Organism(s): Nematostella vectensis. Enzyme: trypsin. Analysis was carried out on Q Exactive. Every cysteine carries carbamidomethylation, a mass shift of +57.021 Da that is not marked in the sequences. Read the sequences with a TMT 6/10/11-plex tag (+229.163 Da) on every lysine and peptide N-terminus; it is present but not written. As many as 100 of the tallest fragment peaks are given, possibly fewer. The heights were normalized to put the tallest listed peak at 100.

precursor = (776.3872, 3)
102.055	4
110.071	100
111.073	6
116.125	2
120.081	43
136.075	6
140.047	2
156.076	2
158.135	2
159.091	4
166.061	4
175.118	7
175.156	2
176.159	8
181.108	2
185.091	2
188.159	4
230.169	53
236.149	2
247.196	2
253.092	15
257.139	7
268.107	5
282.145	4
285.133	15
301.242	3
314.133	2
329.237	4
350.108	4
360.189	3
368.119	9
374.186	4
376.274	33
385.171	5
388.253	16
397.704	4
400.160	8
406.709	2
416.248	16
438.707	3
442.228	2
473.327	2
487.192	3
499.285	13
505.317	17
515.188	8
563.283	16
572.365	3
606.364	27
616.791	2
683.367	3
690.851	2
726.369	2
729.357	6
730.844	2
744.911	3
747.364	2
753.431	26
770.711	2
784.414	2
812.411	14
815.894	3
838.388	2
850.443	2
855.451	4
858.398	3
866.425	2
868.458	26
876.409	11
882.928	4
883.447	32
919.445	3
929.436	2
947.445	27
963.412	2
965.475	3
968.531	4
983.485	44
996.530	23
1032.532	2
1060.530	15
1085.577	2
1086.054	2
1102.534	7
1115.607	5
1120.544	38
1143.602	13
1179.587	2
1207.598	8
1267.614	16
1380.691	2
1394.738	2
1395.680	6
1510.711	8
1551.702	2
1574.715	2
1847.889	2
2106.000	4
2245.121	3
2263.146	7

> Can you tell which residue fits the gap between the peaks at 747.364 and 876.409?
Observed difference: 129.045. Matching residue: glutamate (E). Residue mass: 129.043.

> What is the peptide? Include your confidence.
WM(+15.99)PSEAIFHDDFTEK
Reliability: 99%
Runners-up: n/a

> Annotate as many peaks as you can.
{"102.055": "immonium E", "110.071": "immonium H", "111.073": "immonium H M+1", "120.081": "immonium F", "159.091": "immonium W", "185.091": "int. PS", "230.169": "whole tag", "253.092": "int. HD", "257.139": "int. FH-28", "285.133": "int. FH", "314.133": "int. PSE", "368.119": "int. HDD", "376.274": "y1", "385.171": "int. PSEA", "388.253": "a1", "400.160": "int. FHD", "416.248": "b1", "499.285": "b2-64", "505.317": "y2", "515.188": "int. FHDD", "563.283": "b2", "606.364": "y3", "683.367": "b4-64", "690.851": "y9^2+", "726.369": "y10^2+", "729.357": "b4-18", "747.364": "b4", "753.431": "y4", "770.711": "parent-17^3+", "812.411": "b5-64", "850.443": "y5-18", "858.398": "b5-18", "868.458": "y5", "876.409": "b5", "882.928": "y13^2+", "883.447": "b6-64", "929.436": "b6-18", "947.445": "b6", "965.475": "y6-18", "983.485": "y6", "996.530": "b7-64", "1032.532": "a7", "1060.530": "b7", "1102.534": "y7-18", "1120.544": "y7", "1143.602": "b8-64", "1207.598": "b8", "1267.614": "y8", "1380.691": "y9", "1395.680": "b10-64", "1510.711": "b11-64", "1574.715": "b11", "1847.889": "y14-64"}